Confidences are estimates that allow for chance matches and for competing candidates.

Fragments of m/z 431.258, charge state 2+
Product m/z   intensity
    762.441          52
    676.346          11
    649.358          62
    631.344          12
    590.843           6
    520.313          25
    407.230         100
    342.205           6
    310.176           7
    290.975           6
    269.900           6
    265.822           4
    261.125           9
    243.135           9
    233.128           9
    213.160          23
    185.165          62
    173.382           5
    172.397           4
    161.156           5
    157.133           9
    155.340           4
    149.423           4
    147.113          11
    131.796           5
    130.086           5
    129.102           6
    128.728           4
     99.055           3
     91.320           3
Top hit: VLELFQI [good]
Formula: C42H68N8O11 | Calculated mass: 860.5008 Da | Explained intensity: 74% | Bonds covered: 4 of 6 | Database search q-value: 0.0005 | Source protein: ANTAR domain protein (FEAC_27820, A0A0D8FQD6) | Location: 90-96 | Protein's organism: Ferrimicrobium acidiphilum | Peptide ends: one end was not made by the enzyme | Stretches of unproven order: F5-I7
Identified fragments:
407.230	y3 +FQI
520.313	y4 +L
649.358	y5 +E
762.441	y6 +L
213.160	b2 +VL
342.205	b3 +E
243.135	y2-NH3
631.344	y5-H2O
185.165	a2

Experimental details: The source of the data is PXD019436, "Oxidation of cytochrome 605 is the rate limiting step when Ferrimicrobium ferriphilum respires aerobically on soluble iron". Sample organism: Ferrimicrobium acidiphilum DSM 19497. Cells lysed in 1% SDS with sonication, reduced with TCEP, alkylated with iodoacetamide, chloroform-methanol precipitated, trypsin digested, SepPak cleaned, basic reverse phase fractionated into 12 fractions; nano C18 LC on Orbitrap Fusion, DDA HCD. The sample: strain: DSM 19497; material: cells. Protease: trypsin. Measured on Orbitrap Fusion (HCD).